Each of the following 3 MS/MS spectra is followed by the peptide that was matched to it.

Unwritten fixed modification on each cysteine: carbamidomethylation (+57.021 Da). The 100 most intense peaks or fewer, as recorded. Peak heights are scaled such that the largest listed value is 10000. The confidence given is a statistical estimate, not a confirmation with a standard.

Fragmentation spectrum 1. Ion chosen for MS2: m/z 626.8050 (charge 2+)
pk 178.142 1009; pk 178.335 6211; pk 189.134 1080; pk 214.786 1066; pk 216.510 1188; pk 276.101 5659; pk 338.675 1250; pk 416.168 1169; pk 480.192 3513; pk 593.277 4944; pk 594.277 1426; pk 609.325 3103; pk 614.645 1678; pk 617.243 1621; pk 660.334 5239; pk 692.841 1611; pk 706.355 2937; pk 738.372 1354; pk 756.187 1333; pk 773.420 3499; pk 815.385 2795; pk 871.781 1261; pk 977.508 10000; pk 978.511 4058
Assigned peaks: y2 at 276.101, y4 at 480.192, y5 at 593.277, y5 M+1 at 594.277, b6 at 660.334, y6 at 706.355, b7 at 773.420, b9 at 977.508, b9 M+1 at 978.511
First choice: DQGFVILGFPC (0.85)
Mods: only the fixed ones | Protein match: Glutathione peroxidase homolog BsaA (bsaA, P64290) | Position in protein: 54-64 | Taxon: Staphylococcus aureus | Order not fixed by the main ion series: D1-V5, G8-F9, P10-C11

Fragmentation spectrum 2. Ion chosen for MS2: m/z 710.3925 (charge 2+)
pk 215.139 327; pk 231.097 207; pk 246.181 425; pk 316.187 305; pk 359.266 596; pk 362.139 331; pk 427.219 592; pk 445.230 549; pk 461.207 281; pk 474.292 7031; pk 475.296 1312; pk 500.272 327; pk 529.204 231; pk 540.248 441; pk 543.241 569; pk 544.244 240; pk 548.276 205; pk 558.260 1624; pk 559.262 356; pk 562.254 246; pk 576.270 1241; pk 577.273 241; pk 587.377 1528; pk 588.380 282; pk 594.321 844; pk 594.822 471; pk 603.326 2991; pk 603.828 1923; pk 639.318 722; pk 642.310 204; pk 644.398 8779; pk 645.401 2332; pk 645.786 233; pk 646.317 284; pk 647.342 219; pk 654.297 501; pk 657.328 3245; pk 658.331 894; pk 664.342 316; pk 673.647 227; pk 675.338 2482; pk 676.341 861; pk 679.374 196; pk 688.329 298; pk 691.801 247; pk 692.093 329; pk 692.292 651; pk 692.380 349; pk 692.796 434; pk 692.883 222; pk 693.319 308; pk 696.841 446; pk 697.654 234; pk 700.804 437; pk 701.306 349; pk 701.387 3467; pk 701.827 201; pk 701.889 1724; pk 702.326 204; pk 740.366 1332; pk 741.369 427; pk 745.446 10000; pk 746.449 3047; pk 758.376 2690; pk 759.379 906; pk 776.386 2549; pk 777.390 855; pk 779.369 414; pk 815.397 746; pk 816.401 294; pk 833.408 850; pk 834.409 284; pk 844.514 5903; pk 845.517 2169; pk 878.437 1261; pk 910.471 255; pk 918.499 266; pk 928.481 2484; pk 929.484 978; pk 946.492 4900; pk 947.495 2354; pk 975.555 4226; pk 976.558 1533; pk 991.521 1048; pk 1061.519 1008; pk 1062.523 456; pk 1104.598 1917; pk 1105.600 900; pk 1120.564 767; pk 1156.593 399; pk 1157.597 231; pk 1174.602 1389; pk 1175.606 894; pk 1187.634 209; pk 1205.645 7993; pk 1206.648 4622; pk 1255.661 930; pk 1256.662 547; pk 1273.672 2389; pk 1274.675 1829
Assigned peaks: b2 at 215.139, int TE at 231.097, y2 at 246.181, b3 at 316.187, y3 at 359.266, int TEM at 362.139, b4-H2O at 427.219, b4 at 445.230, int TEMV at 461.207, y4 at 474.292, y4 M+1 at 475.296, a5 at 548.276, b5-H2O at 558.260, b5-H2O M+1 at 559.262, b5 at 576.270, b5 M+1 at 577.273, y5 at 587.377, y5 M+1 at 588.380, y11-H2O²⁺ at 594.321, y11-H2O²⁺ M+1 at 594.822, y11²⁺ at 603.326, y11²⁺ M+1 at 603.828, y6 at 644.398, y6 M+1 at 645.401, a6 at 647.342, b6-H2O at 657.328, b6-H2O M+1 at 658.331, b6 at 675.338, b6 M+1 at 676.341, parent-H2O²⁺ at 701.387, parent-H2O²⁺ M+1 at 701.889, y7 at 745.446, y7 M+1 at 746.449, b7-H2O at 758.376, b7-H2O M+1 at 759.379, b7 at 776.386, b7 M+1 at 777.390, b8-H2O at 815.397, b8-H2O M+1 at 816.401, b8 at 833.408, b8 M+1 at 834.409, y8 at 844.514, y8 M+1 at 845.517, a9 at 918.499, b9-H2O at 928.481, b9-H2O M+1 at 929.484, b9 at 946.492, b9 M+1 at 947.495, y9 at 975.555, y9 M+1 at 976.558, b10 at 1061.519, b10 M+1 at 1062.523, y10 at 1104.598, y10 M+1 at 1105.600, b11-H2O at 1156.593, b11-H2O M+1 at 1157.597, b11 at 1174.602, b11 M+1 at 1175.606, y11-H2O at 1187.634, y11 at 1205.645, y11 M+1 at 1206.648, b12-H2O at 1255.661, b12-H2O M+1 at 1256.662, b12 at 1273.672, b12 M+1 at 1274.675
First choice: TITEMVTGIDIVK (0.99)
Mods: none | Protein match: Pyruvate carboxylase (pycA, A0A0H3JRU9) | Position in protein: 300-312 | Taxon: Staphylococcus aureus | Order not fixed by the main ion series: T1-I2

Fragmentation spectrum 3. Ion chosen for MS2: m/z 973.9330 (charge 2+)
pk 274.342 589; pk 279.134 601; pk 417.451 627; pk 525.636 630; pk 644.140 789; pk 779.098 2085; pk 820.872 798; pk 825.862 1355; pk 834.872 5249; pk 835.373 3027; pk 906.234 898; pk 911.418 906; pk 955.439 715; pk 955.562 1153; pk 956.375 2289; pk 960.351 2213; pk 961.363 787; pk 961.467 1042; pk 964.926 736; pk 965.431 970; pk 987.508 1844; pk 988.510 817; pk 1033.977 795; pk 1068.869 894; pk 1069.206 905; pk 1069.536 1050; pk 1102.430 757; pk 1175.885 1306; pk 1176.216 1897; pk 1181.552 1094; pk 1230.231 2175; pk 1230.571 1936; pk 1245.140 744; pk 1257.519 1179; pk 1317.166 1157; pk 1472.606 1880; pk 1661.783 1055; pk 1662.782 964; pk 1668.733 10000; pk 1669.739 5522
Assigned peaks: y2 at 279.134, b15-H2O²⁺ at 825.862, b15²⁺ at 834.872, b15²⁺ M+1 at 835.373, b8 at 960.351, b8 M+1 at 961.363, parent-H2O²⁺ at 964.926, parent-H2O²⁺ M+1 at 965.431, y9 at 987.508, y9 M+1 at 988.510, b11 at 1257.519, b13 at 1472.606, b15 at 1668.733, b15 M+1 at 1669.739
First choice: FGHNEMDEPSITNPVPY (0.85)
Mods: none | Order not fixed by the main ion series: F1-E8, P9-I11, T12-N13, P14-V15, P16-Y17

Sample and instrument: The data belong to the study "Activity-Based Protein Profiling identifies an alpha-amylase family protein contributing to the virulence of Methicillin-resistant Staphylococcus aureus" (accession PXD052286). Organism of origin: Staphylococcus aureus. Sample conditions: strain: USA300 JE2; material: cells; medium: tryptic soy agar with 100 mM MgCl2; time: 24 h growth; extract: streptavidin enrichment of probe-labelled proteins. Protein digestion was performed with trypsin. MS2 spectra: CID, acquired on LTQ Orbitrap.